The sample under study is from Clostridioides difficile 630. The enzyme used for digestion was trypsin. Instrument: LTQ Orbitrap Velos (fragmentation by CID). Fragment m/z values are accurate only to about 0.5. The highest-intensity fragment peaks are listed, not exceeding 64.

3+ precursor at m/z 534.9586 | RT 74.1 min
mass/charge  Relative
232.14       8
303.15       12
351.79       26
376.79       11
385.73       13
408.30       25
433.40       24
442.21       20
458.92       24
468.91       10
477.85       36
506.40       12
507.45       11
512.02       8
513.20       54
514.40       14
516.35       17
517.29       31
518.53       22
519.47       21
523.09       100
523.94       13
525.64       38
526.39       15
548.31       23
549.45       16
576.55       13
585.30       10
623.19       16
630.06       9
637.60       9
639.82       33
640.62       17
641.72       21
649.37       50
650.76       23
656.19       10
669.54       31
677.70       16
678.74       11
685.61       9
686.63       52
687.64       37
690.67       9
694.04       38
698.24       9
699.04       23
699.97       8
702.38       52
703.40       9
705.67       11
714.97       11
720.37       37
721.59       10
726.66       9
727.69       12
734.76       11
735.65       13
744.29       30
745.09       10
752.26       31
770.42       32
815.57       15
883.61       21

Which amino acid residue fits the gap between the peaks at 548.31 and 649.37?
The gap amounts to 101.06; the matching residue is threonine (T) at residue mass 101.05.

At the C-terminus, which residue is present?
Arginine, i.e. R.

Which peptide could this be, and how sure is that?
1. AGKLDAITIATNMAGR	secure

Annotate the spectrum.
{"232.14": "y2", "303.15": "y3", "548.31": "y5", "649.37": "y6", "720.37": "y7", "669.54": "b7", "770.42": "b8", "385.73": "b8 2+", "883.61": "b9", "477.85": "b10 2+", "585.30": "b12 2+", "686.63": "b14 2+", "714.97": "b15 2+"}

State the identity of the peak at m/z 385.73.
At m/z 385.73 the ion is b8 2+, which denotes the first 8 residues (AGKLDAIT), charge 2+.